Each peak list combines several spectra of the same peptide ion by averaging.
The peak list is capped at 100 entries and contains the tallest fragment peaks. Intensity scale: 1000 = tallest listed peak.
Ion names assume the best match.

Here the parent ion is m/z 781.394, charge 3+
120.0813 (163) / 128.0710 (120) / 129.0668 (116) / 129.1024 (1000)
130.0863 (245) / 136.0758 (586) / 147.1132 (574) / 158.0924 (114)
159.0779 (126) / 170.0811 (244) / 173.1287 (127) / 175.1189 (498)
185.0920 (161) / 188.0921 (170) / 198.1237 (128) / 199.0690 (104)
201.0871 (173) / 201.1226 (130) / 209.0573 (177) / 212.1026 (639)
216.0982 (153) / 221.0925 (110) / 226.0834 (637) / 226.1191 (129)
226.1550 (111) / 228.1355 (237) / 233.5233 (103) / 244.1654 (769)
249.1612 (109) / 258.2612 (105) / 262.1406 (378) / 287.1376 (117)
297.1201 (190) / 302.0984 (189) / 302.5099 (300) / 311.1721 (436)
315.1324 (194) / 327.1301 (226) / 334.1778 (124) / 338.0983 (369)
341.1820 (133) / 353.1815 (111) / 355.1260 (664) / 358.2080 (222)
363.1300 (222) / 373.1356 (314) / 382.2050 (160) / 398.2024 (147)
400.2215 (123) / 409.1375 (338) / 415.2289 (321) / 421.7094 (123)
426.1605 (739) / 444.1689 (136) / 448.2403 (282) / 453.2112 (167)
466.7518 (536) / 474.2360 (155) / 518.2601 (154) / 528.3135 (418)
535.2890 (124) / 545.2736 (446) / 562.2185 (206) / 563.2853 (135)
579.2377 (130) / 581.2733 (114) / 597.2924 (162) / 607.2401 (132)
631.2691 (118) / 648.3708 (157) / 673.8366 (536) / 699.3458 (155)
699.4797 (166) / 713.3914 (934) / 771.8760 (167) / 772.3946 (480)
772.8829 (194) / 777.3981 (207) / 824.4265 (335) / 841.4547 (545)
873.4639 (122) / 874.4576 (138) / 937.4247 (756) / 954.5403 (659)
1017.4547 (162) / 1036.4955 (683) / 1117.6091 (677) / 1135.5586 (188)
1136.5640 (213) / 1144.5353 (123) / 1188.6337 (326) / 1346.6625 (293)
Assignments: y1 147.11, y2 244.17, y3 358.21, y4 415.23, y5 528.31, y7 713.39, y8 841.45, y9 954.54, y10 1117.61, y11 1188.63, y1-H2O 129.10, y1-NH3 130.09, y2-H2O 226.16, y3-NH3 341.18, y4-NH3 398.20, y8-NH3 824.43, y14-H2O++ 771.88, internal-NEA-H2O 297.12, internal-NEA 315.13, internal-ENE-H2O 355.13, internal-ENE 373.14, internal-LGNP 382.21, internal-ENEA 444.17, immonium Y 136.08
Top hit: VLN(deam)YYKENEAYLQGQLGNPK (0.55) / VLNYYKEN(deam)EAYLQGQLGNPK (0.40)

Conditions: Species of origin: Escherichia coli. The data were collected using HCD fragmentation.